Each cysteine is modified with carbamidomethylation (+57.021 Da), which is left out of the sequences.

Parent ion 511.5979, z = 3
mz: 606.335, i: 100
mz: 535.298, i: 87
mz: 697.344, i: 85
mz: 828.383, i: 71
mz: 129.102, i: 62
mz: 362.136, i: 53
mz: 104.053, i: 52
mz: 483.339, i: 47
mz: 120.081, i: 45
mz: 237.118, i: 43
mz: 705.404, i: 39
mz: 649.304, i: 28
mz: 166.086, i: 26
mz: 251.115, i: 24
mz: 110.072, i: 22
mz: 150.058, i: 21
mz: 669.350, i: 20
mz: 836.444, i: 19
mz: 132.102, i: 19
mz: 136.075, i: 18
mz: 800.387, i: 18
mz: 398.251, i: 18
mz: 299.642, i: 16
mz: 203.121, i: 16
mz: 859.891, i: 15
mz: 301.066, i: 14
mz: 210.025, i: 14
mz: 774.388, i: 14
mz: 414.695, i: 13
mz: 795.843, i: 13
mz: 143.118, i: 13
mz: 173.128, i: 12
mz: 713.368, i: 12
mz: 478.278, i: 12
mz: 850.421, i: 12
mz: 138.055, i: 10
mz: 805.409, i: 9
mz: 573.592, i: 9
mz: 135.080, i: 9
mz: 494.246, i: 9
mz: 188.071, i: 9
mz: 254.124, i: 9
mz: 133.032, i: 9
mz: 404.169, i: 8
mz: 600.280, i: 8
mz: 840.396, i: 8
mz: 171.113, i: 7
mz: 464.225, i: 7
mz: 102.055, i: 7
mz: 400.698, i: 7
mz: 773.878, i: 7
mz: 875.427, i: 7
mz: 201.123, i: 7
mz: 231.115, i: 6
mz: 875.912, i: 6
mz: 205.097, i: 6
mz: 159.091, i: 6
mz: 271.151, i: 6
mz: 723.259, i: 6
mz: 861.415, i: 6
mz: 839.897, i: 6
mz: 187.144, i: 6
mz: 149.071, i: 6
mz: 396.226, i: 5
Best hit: CRSPPVMVAGGRVF 99%
Calculated mass: 1531.7752 Da | Explained intensity: 53% | Bond coverage: 9 of 13 | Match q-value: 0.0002 | Protein's organism: Homo sapiens | Observed mass: 1531.772 Da | Stretches of unproven order: C1-S3, G11-V13
Fragment assignments: y_1 166.086; y_4 478.278; y_5 535.298; y_6 606.335; y_7 705.404; y_8 836.444; b_3 404.169; b_4^2+ 251.115; b_5^2+ 299.642; b_6 697.344; b_7 828.383; b_7^2+ 414.695; b_8^2+ 464.225; a_6 669.350; a_7 800.387; internal-VA-CO 143.118; internal-VA 171.113; internal-VM-CO 203.121; internal-VM 231.115; internal-GGR 271.151; M immonium 104.053; F immonium 120.081

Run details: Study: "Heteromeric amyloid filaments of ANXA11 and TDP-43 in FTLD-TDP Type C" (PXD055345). The biological source of the sample is Homo sapiens. Recorded for this sample: material: prefrontal cortex, sarkosyl-insoluble filament extract; clinical group: FTLD-TDP type C; extract: sarkosyl-insoluble, chymotrypsin digest; fraction: 2. The enzyme used for digestion was chymotrypsin. Precursors were fragmented using HCD; instrument: Q Exactive Plus.